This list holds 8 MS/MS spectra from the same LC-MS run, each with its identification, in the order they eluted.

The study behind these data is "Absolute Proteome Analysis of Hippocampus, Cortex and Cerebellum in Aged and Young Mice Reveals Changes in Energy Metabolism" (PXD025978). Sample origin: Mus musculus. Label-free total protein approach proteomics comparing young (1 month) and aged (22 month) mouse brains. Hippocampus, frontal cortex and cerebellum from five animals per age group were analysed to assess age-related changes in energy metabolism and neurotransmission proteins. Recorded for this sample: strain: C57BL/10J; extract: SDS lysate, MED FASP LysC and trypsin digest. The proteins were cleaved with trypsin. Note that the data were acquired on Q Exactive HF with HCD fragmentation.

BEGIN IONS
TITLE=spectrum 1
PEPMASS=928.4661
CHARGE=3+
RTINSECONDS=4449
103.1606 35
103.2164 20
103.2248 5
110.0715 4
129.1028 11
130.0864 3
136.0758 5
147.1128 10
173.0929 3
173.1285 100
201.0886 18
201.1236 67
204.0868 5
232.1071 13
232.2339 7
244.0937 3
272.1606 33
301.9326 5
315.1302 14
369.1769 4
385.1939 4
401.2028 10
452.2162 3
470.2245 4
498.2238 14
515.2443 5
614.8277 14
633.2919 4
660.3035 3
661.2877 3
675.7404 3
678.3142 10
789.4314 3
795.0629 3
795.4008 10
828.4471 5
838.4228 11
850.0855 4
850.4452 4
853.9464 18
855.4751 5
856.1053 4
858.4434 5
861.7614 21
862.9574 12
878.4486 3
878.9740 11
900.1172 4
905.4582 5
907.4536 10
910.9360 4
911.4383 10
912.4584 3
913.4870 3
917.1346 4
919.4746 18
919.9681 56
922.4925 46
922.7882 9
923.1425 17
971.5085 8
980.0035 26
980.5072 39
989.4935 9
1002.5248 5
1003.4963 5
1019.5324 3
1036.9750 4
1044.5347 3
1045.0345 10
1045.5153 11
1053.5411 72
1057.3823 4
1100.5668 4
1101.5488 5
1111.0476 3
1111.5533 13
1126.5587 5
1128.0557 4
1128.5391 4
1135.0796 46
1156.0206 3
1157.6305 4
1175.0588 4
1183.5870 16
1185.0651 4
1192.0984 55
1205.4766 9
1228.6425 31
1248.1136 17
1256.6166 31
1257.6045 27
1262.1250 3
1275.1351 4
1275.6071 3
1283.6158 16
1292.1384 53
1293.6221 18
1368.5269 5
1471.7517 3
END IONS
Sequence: SLAENYFDSTGRLTPEFSHRLTNK
Est. probability: 99%
Competing matches: none found
Precursor mass error: +3.2 ppm | Cleavages seen: 13 of 23 | Protein: Glutathione S-transferase LANCL1 (Lancl1, O89112) | Taxon: Mus musculus
Explained peaks:
- immonium H, 110.0715
- y1-H2O, 129.1028
- y1-NH3, 130.0864
- immonium Y, 136.0758
- y1, 147.1128
- y3-NH3++, 173.0929
- a2, 173.1285
- int. AE, 201.0886
- b2, 201.1236
- int. EN, 244.0937
- b3, 272.1606
- int. AEN, 315.1302
- b4, 401.2028
- b5-NH3, 498.2238
- b5, 515.2443
- y10++, 614.8277
- b6-H2O, 660.3035
- b6-NH3, 661.2877
- b6, 678.3142
- y14++, 828.4471
- y7, 855.4751
- y22+++, 861.7614
- y15++, 878.9740
- y16-H2O++, 913.4870
- y16++, 922.4925
- p-NH3+++, 922.7882
- y17-NH3++, 971.5085
- y17++, 980.0035
- y17++ M+1, 980.5072
- y18-H2O++, 1044.5347
- y18-NH3++, 1045.0345
- y18++, 1053.5411
- y19-NH3++, 1126.5587
- y19++, 1135.0796
- y20-NH3++, 1183.5870
- y20++, 1192.0984
- y10, 1228.6425
- y21-NH3++, 1248.1136
- y21++, 1256.6166
- b22++, 1262.1250
- y22-NH3++, 1283.6158
- y22++, 1292.1384

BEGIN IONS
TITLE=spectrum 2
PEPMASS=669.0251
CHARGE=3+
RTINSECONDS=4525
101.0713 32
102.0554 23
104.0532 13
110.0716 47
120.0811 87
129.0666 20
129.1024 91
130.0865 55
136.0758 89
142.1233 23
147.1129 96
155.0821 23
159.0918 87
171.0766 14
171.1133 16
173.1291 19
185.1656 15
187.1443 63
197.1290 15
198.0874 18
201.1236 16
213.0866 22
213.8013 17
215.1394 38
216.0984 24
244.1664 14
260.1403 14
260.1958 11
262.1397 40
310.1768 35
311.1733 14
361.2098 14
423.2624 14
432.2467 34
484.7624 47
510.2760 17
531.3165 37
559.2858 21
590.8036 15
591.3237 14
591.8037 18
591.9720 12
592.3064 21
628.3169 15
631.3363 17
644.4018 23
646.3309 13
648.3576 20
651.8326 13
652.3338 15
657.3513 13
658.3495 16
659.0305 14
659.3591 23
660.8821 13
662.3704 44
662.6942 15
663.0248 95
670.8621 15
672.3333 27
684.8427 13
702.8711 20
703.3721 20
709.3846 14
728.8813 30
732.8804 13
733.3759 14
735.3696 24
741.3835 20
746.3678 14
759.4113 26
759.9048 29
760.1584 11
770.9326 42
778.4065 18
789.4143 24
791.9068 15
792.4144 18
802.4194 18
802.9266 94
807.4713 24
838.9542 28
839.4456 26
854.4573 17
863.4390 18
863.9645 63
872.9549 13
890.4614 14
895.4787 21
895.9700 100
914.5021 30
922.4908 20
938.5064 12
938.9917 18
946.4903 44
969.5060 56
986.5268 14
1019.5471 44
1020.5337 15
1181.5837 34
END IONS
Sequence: QSIVLRSSDPDYLVAVDK
Est. probability: 99%
Competing matches: none found
Precursor mass error: +0.3 ppm | Cleavages seen: 14 of 17
Explained peaks:
- a1, 101.0713
- y1-H2O, 129.1024
- y1-NH3, 130.0865
- immonium Y, 136.0758
- y1, 147.1129
- b2-H2O, 198.0874
- b2, 216.0984
- y2, 262.1397
- b3-H2O, 311.1733
- y3, 361.2098
- y4, 432.2467
- b9-H2O++, 484.7624
- y9++, 510.2760
- y5, 531.3165
- b11-H2O++, 590.8036
- y6, 644.4018
- p-H2O+++, 663.0248
- b12-H2O++, 672.3333
- b13-H2O++, 728.8813
- y13++, 732.8804
- y13++ M+1, 733.3759
- b14-H2O++, 778.4065
- y14++, 789.4143
- y7, 807.4713
- y15++, 838.9542
- b16-NH3++, 863.9645
- y16++, 895.4787
- y8, 922.4908
- y17++, 938.9917
- b9-NH3, 969.5060
- b9, 986.5268
- y9, 1019.5471
- b11-NH3, 1181.5837

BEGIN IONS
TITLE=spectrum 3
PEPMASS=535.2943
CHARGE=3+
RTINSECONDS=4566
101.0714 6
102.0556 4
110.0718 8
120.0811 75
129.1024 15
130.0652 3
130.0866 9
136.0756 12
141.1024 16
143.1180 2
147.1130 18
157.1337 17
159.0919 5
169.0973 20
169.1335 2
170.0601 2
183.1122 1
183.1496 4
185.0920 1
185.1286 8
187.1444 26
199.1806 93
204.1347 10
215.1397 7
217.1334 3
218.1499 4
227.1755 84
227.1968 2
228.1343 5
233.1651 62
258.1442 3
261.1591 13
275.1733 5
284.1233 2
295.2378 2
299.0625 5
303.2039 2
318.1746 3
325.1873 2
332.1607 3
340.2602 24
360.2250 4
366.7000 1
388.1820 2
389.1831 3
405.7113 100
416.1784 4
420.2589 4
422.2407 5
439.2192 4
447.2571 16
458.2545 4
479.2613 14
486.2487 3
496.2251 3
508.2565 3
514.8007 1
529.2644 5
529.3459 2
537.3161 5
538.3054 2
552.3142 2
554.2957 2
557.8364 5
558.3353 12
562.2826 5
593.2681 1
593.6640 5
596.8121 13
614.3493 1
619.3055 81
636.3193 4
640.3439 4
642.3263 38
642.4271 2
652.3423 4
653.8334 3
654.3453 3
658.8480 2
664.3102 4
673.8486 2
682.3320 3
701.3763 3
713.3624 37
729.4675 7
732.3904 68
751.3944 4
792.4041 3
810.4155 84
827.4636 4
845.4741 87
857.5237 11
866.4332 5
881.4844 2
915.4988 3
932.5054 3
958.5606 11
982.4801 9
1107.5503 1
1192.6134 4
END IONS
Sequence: AILNPLCQVDYRAK
Est. probability: 90%
Competing matches: none found
Precursor mass error: +3.7 ppm | Cleavages seen: 8 of 13 | Protein: Protein transport protein Sec23B (Sec23b, Q9D662) | Taxon: Mus musculus
Explained peaks:
- immonium Q, 101.0714
- y1-H2O, 129.1024
- y1-NH3, 130.0866
- immonium Y, 136.0756
- y1, 147.1130
- a2, 157.1337
- b2, 185.1286
- y2, 218.1499
- y4, 537.3161
- y10++, 596.8121
- y5, 652.3423
- y11++, 653.8334
- y12-H2O++, 701.3763
- y8, 982.4801
- y10, 1192.6134
Looks chimeric with: LFPAYGFGAK, 2+, precursor 535.79. Ions: b2 261.1591, y3 275.1733, y4 422.2407, y5 479.2613, y6 642.3263, y7 713.3624, y8 810.4155

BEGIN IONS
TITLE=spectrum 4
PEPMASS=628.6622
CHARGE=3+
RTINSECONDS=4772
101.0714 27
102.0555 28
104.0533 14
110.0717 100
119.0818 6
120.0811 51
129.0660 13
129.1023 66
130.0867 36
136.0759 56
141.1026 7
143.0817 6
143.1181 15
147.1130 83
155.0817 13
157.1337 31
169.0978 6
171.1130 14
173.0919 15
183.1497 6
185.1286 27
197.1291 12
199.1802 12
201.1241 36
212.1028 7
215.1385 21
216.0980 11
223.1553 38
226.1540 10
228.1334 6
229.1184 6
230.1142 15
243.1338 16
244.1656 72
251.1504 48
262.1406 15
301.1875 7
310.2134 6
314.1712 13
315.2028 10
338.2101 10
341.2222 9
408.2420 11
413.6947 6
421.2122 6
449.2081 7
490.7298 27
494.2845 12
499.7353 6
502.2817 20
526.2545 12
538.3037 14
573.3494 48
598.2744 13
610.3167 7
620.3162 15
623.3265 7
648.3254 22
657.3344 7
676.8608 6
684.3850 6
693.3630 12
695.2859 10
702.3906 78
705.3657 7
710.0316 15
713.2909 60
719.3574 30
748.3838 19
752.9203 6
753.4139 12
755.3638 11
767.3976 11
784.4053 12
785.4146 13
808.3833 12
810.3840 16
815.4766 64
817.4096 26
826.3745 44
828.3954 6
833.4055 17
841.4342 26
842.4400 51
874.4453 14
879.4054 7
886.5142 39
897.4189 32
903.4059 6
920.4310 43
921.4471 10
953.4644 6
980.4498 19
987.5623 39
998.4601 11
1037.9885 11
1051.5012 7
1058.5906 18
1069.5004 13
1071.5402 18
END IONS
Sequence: HLTMDDLATALEGNRVK
Est. probability: 99%
Competing matches: none found
Precursor mass error: +4.1 ppm | Cleavages seen: 10 of 16 | Protein: Branched-chain-amino-acid aminotransferase, cytosolic (Bcat1, P24288) | Taxon: Mus musculus
Explained peaks:
- immonium E, 102.0555
- immonium M, 104.0533
- immonium H, 110.0717
- y1-H2O, 129.1023
- y1-NH3, 130.0867
- y1, 147.1130
- int. AT-H2O, 155.0817
- int. LA-CO, 157.1337
- int. AT, 173.0919
- int. LA, 185.1286
- int. LT-H2O, 197.1291
- int. DL-CO, 201.1241
- int. LT, 215.1385
- a2, 223.1553
- int. DL, 229.1184
- int. LE, 243.1338
- b2, 251.1504
- int. ALE, 314.1712
- y7++, 408.2420
- b7++, 413.6947
- b8++, 449.2081
- b9-H2O++, 490.7298
- y9++, 494.2845
- b9++, 499.7353
- b10-H2O++, 526.2545
- y5, 573.3494
- b5, 598.2744
- y6-H2O, 684.3850
- b6-H2O, 695.2859
- y6, 702.3906
- b6, 713.2909
- y7, 815.4766
- y15++, 817.4096
- b7, 826.3745
- b8-H2O, 879.4054
- y8, 886.5142
- b8, 897.4189
- b9-H2O, 980.4498
- y9, 987.5623
- b9, 998.4601
- b10-H2O, 1051.5012
- y10, 1058.5906
- b10, 1069.5004

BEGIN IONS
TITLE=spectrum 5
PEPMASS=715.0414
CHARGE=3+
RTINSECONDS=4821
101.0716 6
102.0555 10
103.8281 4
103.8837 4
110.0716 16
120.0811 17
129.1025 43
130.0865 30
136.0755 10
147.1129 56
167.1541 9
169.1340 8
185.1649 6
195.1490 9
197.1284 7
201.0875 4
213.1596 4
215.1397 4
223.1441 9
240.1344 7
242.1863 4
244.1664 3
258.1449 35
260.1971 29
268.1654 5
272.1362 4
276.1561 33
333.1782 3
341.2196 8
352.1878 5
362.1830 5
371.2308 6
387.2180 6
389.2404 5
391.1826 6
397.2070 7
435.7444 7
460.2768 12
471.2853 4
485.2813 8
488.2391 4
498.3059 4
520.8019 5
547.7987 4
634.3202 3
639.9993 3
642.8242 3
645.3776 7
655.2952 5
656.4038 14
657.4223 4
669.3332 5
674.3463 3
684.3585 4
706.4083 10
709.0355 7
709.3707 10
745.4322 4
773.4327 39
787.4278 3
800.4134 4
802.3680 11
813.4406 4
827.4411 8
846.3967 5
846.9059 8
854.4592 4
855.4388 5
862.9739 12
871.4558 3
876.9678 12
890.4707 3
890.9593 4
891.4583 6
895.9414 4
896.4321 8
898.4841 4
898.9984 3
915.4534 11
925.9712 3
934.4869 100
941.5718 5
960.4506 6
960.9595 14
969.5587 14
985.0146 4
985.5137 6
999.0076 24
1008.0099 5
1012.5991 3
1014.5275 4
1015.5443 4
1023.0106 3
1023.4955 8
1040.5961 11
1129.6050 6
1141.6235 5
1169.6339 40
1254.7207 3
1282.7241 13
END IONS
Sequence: (pyro)-QMRQGAFLVNAARGGLVDEK
Est. probability: 90%
Competing matches: none found
Precursor mass error: +0.9 ppm | Cleavages seen: 9 of 19 | Protein: C-terminal-binding protein 2 (Ctbp2, P56546) | Taxon: Mus musculus
Explained peaks:
- immonium Q, 101.0716
- immonium E, 102.0555
- immonium F, 120.0811
- y1-H2O, 129.1025
- y1-NH3, 130.0865
- y1, 147.1129
- y2-H2O, 258.1449
- y2, 276.1561
- y3, 391.1826
- b6, 655.2952
- p-H2O+++, 709.0355
- p-NH3+++, 709.3707
- b7, 802.3680
- b16++, 827.4411
- b17++, 876.9678
- b8, 915.4534
- b18-NH3++, 925.9712
- b18++, 934.4869
- b19++, 999.0076
- b9, 1014.5275
- y10, 1015.5443
- y11, 1129.6050

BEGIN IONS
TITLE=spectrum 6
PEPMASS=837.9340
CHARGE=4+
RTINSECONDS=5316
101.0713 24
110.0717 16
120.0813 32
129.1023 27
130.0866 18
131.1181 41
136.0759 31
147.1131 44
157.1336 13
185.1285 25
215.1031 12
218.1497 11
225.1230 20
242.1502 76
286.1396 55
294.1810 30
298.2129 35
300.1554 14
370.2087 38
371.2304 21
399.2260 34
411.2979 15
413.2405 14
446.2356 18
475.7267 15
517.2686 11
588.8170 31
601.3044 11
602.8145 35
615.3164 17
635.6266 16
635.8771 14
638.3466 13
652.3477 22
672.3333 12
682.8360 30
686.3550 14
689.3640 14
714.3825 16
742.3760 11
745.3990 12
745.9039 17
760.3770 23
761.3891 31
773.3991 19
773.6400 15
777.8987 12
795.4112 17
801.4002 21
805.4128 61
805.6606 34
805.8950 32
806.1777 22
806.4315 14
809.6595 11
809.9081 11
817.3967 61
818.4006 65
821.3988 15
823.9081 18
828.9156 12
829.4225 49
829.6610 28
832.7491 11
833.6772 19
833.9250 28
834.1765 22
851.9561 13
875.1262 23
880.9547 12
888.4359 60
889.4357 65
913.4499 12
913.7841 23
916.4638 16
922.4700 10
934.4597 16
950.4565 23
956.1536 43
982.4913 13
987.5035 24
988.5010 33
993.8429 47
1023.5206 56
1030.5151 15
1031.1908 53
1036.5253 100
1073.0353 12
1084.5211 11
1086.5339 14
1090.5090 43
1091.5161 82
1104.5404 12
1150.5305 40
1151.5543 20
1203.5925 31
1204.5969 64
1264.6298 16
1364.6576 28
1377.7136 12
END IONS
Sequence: LQQIQDARNHVSQAIYLLANRDESYQFK
Est. probability: 99%
Competing matches: none found
Precursor mass error: +1.7 ppm | Cleavages seen: 15 of 27 | Protein: Protein rogdi homolog (Rogdi, Q3TDK6) | Taxon: Mus musculus
Explained peaks:
- immonium Q, 101.0713
- immonium H, 110.0717
- immonium F, 120.0813
- y1-H2O, 129.1023
- y1-NH3, 130.0866
- immonium Y, 136.0759
- y1, 147.1131
- b2-NH3, 225.1230
- b2, 242.1502
- y2, 294.1810
- int. LLA, 298.2129
- b3, 370.2087
- b10++, 602.8145
- b11++, 652.3477
- y5, 672.3333
- y12++, 742.3760
- y19+++, 761.3891
- b14++, 795.4112
- y27++++, 809.6595
- y27++++ M+1, 809.9081
- y13++, 823.9081
- p-NH3++++, 833.6772
- p-NH3++++ M+1, 833.9250
- p-NH3++++ M+2, 834.1765
- b15++, 851.9561
- y22+++, 875.1262
- y23+++, 913.4499
- y23+++ M+1, 913.7841
- y24+++, 956.1536
- y25+++, 993.8429
- y17++, 1023.5206
- y26+++, 1036.5253

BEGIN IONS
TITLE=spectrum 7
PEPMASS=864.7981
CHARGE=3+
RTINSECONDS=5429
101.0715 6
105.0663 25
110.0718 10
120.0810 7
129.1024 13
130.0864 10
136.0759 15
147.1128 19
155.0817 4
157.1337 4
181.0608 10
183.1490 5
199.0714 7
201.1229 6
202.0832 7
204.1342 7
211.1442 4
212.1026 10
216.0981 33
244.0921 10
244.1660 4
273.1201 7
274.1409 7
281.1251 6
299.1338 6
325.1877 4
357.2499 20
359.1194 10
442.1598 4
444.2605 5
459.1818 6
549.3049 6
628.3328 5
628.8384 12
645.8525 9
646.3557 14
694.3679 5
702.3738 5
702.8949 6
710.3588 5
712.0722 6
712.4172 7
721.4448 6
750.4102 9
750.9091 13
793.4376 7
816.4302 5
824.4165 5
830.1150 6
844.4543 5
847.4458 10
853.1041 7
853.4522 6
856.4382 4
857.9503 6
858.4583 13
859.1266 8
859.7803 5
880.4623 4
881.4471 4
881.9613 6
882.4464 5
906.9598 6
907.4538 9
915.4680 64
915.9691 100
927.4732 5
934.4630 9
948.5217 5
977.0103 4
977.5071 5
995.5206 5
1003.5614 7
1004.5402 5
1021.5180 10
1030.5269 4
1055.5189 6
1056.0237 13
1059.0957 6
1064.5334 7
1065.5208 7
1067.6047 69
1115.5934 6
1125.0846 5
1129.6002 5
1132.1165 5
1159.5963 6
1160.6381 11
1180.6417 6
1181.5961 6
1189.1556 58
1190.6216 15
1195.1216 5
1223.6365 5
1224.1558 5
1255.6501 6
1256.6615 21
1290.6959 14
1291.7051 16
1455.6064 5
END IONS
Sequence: SQGGEPTYNVAVGRAGRVLVFVMGK
Est. probability: 90%
Competing matches: none found
Precursor mass error: +3.2 ppm | Cleavages seen: 7 of 24 | Protein: Profilin-2 (Pfn2, Q9JJV2) | Taxon: Mus musculus
Explained peaks:
- immonium Q, 101.0715
- immonium F, 120.0810
- y1-H2O, 129.1024
- y1-NH3, 130.0864
- immonium Y, 136.0759
- y1, 147.1128
- b2-NH3, 199.0714
- y2, 204.1342
- b2, 216.0981
- int. GGE, 244.0921
- b3, 273.1201
- b5-NH3, 442.1598
- b5, 459.1818
- p-NH3+++, 859.1266
- y20-NH3++, 1059.0957
- y20++, 1067.6047
- b22++, 1129.6002
- y21++, 1132.1165
- y22++, 1160.6381
- y23-NH3++, 1180.6417
- y23++, 1189.1556
- b23++, 1195.1216
- b24++, 1223.6365

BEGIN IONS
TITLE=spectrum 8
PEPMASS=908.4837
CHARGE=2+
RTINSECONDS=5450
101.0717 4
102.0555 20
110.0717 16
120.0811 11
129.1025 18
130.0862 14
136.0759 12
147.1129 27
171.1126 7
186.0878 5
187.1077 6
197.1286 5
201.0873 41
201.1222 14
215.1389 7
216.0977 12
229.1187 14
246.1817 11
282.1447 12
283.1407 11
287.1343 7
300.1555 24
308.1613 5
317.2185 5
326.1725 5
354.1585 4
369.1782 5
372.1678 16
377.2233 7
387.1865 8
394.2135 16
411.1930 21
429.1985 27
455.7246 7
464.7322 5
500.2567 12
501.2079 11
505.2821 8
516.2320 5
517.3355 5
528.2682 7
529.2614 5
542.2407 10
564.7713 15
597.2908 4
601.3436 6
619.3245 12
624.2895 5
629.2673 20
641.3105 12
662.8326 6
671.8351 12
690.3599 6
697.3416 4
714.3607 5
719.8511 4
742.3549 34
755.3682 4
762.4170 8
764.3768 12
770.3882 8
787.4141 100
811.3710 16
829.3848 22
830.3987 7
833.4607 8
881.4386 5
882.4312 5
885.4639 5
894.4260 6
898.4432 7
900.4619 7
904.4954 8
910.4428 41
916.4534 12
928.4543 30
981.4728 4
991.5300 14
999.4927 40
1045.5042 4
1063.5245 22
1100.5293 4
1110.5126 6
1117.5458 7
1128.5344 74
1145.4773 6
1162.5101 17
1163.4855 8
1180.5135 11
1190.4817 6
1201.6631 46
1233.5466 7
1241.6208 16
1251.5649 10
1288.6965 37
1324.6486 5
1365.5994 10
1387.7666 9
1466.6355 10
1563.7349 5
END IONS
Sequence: EVAEVSPLSAANMSIAVK
Est. probability: 99%
Competing matches: none found
Precursor mass error: +4.4 ppm | Cleavages seen: 13 of 17 | Protein: Voltage-dependent P/Q-type calcium channel subunit alpha-1A (Cacna1a, P97445) | Taxon: Mus musculus
Explained peaks:
- a1, 102.0555
- y1-H2O, 129.1025
- y1-NH3, 130.0862
- y1, 147.1129
- a2, 201.1222
- b2, 229.1187
- y2, 246.1817
- b3-H2O, 282.1447
- b3, 300.1555
- y3, 317.2185
- int. AEVS, 387.1865
- b4-H2O, 411.1930
- b4, 429.1985
- y5, 517.3355
- b5, 528.2682
- b6-H2O, 597.2908
- y7, 762.4170
- y8, 833.4607
- y9, 904.4954
- y10, 991.5300
- y12, 1201.6631
- y13, 1288.6965
- y14, 1387.7666